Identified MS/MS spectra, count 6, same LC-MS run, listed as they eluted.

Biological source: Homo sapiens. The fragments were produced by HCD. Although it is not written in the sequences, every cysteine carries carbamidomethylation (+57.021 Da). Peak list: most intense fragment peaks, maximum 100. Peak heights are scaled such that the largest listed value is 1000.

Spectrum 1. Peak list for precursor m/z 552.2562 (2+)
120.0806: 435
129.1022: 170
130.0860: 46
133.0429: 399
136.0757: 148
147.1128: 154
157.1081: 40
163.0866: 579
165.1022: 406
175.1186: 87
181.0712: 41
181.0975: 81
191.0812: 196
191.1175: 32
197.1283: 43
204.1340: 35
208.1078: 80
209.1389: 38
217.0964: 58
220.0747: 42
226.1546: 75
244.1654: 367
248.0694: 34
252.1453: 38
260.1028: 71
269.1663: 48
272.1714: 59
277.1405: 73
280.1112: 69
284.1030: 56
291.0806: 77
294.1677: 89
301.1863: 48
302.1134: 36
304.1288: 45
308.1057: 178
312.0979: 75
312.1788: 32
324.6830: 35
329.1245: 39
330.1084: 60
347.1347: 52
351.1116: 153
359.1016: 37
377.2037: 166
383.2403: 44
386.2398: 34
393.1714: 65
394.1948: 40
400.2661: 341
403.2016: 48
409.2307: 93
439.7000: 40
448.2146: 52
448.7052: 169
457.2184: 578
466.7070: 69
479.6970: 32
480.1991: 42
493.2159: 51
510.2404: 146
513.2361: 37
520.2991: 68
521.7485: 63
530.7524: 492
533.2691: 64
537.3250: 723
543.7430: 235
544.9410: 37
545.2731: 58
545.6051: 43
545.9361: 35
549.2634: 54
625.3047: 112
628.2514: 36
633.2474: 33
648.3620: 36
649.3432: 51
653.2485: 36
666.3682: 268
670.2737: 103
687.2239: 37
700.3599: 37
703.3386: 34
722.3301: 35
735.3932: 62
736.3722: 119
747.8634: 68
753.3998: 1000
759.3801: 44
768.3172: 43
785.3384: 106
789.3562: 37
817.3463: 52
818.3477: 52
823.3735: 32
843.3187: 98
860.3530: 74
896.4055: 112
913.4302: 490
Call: (carb)-FCSEHRPK (prob. 99%)
Marked peaks: Imm-F (120.0806); y1-H2O (129.1022); y1-NH3 (130.0860); Imm-C(cam) (133.0429); y1 (147.1128); a1 (163.0866); b1 (191.0812); int CS-CO (220.0747); y2-H2O (226.1546); y2 (244.1654); int CS (248.0694); y4^2+ (269.1663); int HR (294.1677); y5-H2O^2+ (324.6830); b2 (351.1116); y6^2+ (377.2037); y3-NH3 (383.2403); y3 (400.2661); y7-H2O^2+ (448.2146); y7-NH3^2+ (448.7052); y7^2+ (457.2184); int SEHR (510.2404); y4-NH3 (520.2991); y4 (537.3250); parent-NH3^2+ (543.7430); y5-H2O (648.3620); y5-NH3 (649.3432); y5 (666.3682); y6-H2O (735.3932); y6-NH3 (736.3722); y6 (753.3998); b6-NH3 (843.3187); b6 (860.3530); y7-NH3 (896.4055); y7 (913.4302)

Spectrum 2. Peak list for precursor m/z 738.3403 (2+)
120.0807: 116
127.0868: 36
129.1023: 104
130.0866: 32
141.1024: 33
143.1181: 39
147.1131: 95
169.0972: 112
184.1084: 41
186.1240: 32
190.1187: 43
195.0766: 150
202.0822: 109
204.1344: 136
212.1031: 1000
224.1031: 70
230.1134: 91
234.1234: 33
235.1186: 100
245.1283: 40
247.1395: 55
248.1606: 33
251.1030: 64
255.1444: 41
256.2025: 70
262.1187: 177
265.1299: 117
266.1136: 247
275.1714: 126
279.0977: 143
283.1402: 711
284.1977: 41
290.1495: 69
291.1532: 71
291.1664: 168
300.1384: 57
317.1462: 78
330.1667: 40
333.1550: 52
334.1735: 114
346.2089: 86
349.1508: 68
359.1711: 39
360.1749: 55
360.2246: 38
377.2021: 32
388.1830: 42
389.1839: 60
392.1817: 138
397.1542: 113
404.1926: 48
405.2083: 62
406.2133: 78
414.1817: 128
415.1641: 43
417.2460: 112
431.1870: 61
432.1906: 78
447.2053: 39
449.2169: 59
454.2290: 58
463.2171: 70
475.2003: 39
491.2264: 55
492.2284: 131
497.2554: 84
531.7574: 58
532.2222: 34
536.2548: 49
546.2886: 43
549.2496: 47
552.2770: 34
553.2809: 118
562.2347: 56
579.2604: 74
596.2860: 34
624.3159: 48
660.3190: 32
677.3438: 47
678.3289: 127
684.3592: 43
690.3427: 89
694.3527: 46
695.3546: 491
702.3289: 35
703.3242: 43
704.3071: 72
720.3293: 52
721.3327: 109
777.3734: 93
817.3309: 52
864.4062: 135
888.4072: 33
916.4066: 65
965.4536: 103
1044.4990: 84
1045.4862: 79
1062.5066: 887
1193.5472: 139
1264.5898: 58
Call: NPAMPTSSGSEGNVK (prob. 99%)
Marked peaks: y1-H2O (129.1023); y1-NH3 (130.0866); int PA-CO (141.1024); y1 (147.1131); int PA (169.0972); a2 (184.1084); b2-NH3 (195.0766); b2 (212.1031); a3 (255.1444); b3-H2O (265.1299); b3-NH3 (266.1136); b3 (283.1402); int PAM (300.1384); y3 (360.2246); b4-NH3 (397.1542); b4 (414.1817); y4 (417.2460); y11^2+ (531.7574); y5 (546.2886); y7 (690.3427); y8 (777.3734); y9 (864.4062); y10 (965.4536); y11-H2O (1044.4990); y11-NH3 (1045.4862); y11 (1062.5066); y12 (1193.5472); y13 (1264.5898)

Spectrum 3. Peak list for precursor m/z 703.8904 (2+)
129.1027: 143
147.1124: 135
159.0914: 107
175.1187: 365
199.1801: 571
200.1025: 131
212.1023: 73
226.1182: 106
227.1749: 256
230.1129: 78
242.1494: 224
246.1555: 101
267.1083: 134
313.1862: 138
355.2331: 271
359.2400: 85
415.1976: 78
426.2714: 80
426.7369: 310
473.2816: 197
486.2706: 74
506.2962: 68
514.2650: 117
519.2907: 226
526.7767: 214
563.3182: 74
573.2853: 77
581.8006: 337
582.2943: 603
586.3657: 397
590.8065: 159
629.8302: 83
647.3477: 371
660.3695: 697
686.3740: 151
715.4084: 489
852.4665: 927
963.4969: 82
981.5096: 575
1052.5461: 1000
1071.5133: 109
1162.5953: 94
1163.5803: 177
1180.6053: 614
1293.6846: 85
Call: ILQAEHELNLAR (prob. 99%)
Marked peaks: y1 (175.1187); a2 (199.1801); int QA (200.1025); b2 (227.1749); int LQ (242.1494); y2 (246.1555); int EH (267.1083); int LQA (313.1862); b3 (355.2331); y3 (359.2400); b4 (426.2714); y7^2+ (426.7369); y4 (473.2816); y9^2+ (526.7767); y10-H2O^2+ (581.8006); y10-NH3^2+ (582.2943); y5 (586.3657); y10^2+ (590.8065); y11^2+ (647.3477); y6 (715.4084); y7 (852.4665); y8-H2O (963.4969); y8 (981.5096); y9 (1052.5461); y10-H2O (1162.5953); y10-NH3 (1163.5803); y10 (1180.6053); y11 (1293.6846)

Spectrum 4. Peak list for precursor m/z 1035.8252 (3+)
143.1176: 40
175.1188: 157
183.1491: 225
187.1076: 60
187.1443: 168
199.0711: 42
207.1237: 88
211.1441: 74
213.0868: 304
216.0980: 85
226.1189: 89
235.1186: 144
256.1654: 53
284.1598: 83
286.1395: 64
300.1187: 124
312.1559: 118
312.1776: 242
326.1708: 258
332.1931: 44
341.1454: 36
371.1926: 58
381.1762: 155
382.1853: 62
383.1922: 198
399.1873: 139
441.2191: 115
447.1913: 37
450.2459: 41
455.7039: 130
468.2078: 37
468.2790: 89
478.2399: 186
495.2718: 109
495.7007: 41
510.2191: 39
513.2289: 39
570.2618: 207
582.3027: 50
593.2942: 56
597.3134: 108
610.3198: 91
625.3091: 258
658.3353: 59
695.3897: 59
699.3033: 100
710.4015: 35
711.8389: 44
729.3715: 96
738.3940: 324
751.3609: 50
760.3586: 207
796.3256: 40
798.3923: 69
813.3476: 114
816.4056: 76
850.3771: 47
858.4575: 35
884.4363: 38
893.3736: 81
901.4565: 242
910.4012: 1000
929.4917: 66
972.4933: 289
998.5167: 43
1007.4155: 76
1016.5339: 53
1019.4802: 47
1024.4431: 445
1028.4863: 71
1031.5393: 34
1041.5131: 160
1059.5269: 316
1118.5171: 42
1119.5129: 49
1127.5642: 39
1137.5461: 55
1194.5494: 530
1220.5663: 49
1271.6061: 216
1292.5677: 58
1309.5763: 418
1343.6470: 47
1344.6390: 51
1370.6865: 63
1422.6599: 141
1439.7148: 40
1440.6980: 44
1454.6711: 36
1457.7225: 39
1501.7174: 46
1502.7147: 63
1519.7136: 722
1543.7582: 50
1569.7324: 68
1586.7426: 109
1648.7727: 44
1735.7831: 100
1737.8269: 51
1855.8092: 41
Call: (carb)-SLPHFLYASPDVSEPIDGLNPNEEEHR (prob. 99%)
Marked peaks: y1 (175.1188); int LP-CO (183.1491); int VS (187.1076); int PH-CO (207.1237); int LP (211.1441); int PD (213.0868); b2-H2O (226.1189); int PH (235.1186); int IDG (286.1395); int SPD (300.1187); int PDV (312.1559); y2 (312.1776); int PID (326.1708); int PNE (341.1454); int PHF (382.1853); int PIDG (383.1922); int SPDV (399.1873); y3 (441.2191); y7-NH3^2+ (447.1913); a4 (450.2459); y7^2+ (455.7039); b4 (478.2399); int LPHF (495.2718); y4 (570.2618); a5 (597.3134); int PIDGLN (610.3198); b5 (625.3091); int PHFLY (658.3353); y5 (699.3033); a6 (710.4015); y12^2+ (711.8389); int PHFLYA (729.3715); b6 (738.3940); y13-H2O^2+ (751.3609); y13^2+ (760.3586); y6-NH3 (796.3256); y6 (813.3476); y7-NH3 (893.3736); b7 (901.4565); y7 (910.4012); b8 (972.4933); y8-NH3 (1007.4155); y8 (1024.4431); b19^2+ (1041.5131); b9 (1059.5269); y9-H2O (1119.5129); y10 (1194.5494); b11 (1271.6061); y11 (1309.5763); y12 (1422.6599); y13 (1519.7136); b14 (1586.7426); y15 (1735.7831)

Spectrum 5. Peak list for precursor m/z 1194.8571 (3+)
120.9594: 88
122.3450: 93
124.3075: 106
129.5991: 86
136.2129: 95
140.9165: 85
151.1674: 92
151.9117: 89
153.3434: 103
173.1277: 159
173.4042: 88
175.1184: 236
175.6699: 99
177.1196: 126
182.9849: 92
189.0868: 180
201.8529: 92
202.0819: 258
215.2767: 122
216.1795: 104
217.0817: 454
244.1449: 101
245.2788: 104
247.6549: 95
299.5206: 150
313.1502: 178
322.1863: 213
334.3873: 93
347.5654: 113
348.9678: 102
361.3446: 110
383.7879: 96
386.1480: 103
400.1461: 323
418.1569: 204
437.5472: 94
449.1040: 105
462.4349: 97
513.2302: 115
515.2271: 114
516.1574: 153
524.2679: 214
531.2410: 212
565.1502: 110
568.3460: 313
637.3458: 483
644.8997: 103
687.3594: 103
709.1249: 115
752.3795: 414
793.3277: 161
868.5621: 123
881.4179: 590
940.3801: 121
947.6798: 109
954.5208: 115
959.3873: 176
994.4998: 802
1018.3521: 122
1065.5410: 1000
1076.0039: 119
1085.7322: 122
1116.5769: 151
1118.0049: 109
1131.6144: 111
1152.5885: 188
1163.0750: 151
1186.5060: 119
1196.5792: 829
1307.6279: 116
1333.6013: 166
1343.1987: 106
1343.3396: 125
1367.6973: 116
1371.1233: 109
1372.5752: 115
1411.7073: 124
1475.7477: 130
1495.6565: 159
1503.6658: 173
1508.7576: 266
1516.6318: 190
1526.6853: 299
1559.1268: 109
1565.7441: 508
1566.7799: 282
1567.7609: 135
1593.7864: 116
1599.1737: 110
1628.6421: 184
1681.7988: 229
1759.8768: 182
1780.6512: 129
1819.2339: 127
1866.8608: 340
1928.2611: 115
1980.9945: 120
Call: SESNIN(deam)LCGSHCGVSIGEDGPSQMALEDLAMFR (prob. 90%)
Marked peaks: y1 (175.1184); a2 (189.0868); int SN (202.0819); b2 (217.0817); int PSQ (313.1502); y2 (322.1863); b4-H2O (400.1461); b4 (418.1569); b5-H2O (513.2302); int PSQMA (515.2271); y4 (524.2679); b5 (531.2410); y5 (637.3458); y6 (752.3795); b15-H2O^2+ (793.3277); y7 (881.4179); b9-NH3 (959.3873); y8 (994.4998); y9 (1065.5410); y10 (1196.5792); y11-NH3 (1307.6279); b14 (1516.6318); y28^2+ (1526.6853); y14 (1565.7441); y17 (1866.8608)

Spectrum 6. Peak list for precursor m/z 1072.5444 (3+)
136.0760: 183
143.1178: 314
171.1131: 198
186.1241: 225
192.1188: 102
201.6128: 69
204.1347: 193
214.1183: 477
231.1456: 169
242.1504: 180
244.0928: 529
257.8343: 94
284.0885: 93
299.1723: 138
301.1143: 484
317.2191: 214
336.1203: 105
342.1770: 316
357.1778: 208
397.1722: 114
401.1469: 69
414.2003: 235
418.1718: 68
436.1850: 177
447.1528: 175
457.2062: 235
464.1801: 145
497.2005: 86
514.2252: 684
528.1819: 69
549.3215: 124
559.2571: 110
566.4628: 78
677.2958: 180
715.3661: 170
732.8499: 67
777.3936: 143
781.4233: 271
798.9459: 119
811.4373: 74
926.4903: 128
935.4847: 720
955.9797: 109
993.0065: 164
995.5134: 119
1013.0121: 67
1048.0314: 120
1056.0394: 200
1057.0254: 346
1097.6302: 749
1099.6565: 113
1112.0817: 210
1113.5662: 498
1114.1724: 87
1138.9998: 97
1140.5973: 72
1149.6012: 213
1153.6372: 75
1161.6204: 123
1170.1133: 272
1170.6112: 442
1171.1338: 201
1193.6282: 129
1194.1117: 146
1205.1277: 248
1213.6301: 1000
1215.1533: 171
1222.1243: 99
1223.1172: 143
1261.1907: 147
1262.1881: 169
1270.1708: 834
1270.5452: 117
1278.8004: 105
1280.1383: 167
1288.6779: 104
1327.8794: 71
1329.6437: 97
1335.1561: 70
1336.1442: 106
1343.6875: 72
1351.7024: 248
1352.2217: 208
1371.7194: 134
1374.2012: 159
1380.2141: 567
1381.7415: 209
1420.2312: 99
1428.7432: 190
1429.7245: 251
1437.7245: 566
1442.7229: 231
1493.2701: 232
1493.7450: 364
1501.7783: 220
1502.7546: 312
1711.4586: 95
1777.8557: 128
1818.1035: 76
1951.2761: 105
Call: (carb)-GIQDGYLSLLQDSGEVREDLRLPEGDLGK (prob. 99%)
Marked peaks: Imm-Y (136.0760); int LG-CO (143.1178); int LG (171.1131); a2 (186.1241); y2 (204.1347); b2 (214.1183); int IQ (242.1504); int QD (244.0928); int QDG (301.1143); y3 (317.2191); int DGY (336.1203); b3 (342.1770); int IQD (357.1778); int IQDG (414.2003); b4 (457.2062); int QDGY (464.1801); b5-NH3 (497.2005); b5 (514.2252); y10^2+ (549.3215); b6 (677.2958); y7 (715.3661); y14^2+ (798.9459); y17-H2O^2+ (926.4903); y17^2+ (935.4847); y18^2+ (993.0065); y19-H2O^2+ (1048.0314); y19^2+ (1057.0254); y10 (1097.6302); y20^2+ (1113.5662); y21^2+ (1170.1133); y21^2+ isotope (1170.6112); y22-NH3^2+ (1205.1277); y22^2+ (1213.6301); y23^2+ (1270.1708); b12-NH3 (1329.6437); y24^2+ (1351.7024); y25-NH3^2+ (1371.7194); y25^2+ (1380.2141); y26^2+ (1437.7245)